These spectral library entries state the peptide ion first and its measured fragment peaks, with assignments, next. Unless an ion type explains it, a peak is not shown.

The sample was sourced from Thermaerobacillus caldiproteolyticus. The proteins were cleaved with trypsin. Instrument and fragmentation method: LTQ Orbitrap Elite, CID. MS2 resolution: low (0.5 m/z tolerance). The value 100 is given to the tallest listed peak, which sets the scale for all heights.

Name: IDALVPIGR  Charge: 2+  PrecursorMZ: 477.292
x 201.1, int 2, ion a2; x 229.1, int 8, ion b2;
x 300.1, int 10, ion b3; x 385.2, int 6, ion a4;
x 395.2, int 5, ion b4-18; x 413.2, int 14, ion b4;
x 414.1, int 2, ion b4 iso1; x 442.2, int 100, ion y4;
x 443.2, int 17, ion y4 iso1; x 468.4, int 4, ion precursor-18^2+;
x 484.3, int 4, ion a5; x 494.3, int 5, ion b5-18;
x 495.4, int 1, ion b5-18 iso1; x 512.3, int 46, ion b5;
x 513.3, int 9, ion b5 iso1; x 541.3, int 36, ion y5;
x 542.3, int 6, ion y5 iso1; x 654.5, int 8, ion y6;
x 655.5, int 2, ion y6 iso1; x 725.5, int 18, ion y7;
x 726.4, int 4, ion y7 iso1; x 840.5, int 2, ion y8
How sure: secure, 99%